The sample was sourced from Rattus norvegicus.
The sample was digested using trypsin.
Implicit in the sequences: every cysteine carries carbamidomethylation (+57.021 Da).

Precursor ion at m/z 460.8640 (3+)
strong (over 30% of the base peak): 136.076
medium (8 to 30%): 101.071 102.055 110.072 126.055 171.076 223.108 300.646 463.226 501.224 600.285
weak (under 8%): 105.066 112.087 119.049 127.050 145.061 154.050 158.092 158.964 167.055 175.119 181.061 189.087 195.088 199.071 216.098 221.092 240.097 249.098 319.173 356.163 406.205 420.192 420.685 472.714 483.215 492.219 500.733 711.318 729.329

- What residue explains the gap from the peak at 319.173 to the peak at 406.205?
  Gap of 87.032 observed, consistent with residue mass 87.032 for serine (S).

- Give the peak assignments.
  immonium Q (101.07) | a1 (102.06) | immonium H (110.07) | immonium R-NH3 (112.09) | internal GS-H2O (127.05) | immonium Y (136.08) | internal GS (145.06) | y1-NH3 (158.09) | y1 (175.12) | a2 (189.09) | internal HG (195.09) | b2-H2O (199.07) | internal SQ (216.10) | internal YG (221.09) | y6 2+ (300.65) | y3 (319.17) | y7-H2O 2+ (356.16) | y4 (406.21) | y8-H2O 2+ (420.19) | y8-NH3 2+ (420.69) | y5 (463.23) | y9 2+ (472.71) | y10-H2O 2+ (492.22) | y10 2+ (501.22) | y6 (600.29) | y7-H2O (711.32) | y7 (729.33)

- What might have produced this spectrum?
  ESYGSQEHGSGSR
Estimated confidence: confident

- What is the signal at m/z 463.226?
  m/z 463.226 is labelled y5, which refers to the last 5 residues (GSGSR), charge 1+.

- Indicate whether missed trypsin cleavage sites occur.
  Missed sites: 0.

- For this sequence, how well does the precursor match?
  Taking 460.8640 as the calculated m/z, the error equals 0.0 ppm.

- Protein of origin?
  EF-hand domain-containing protein (ENSRNOG00000064486, A0A8I6GH90), residues 966 to 978.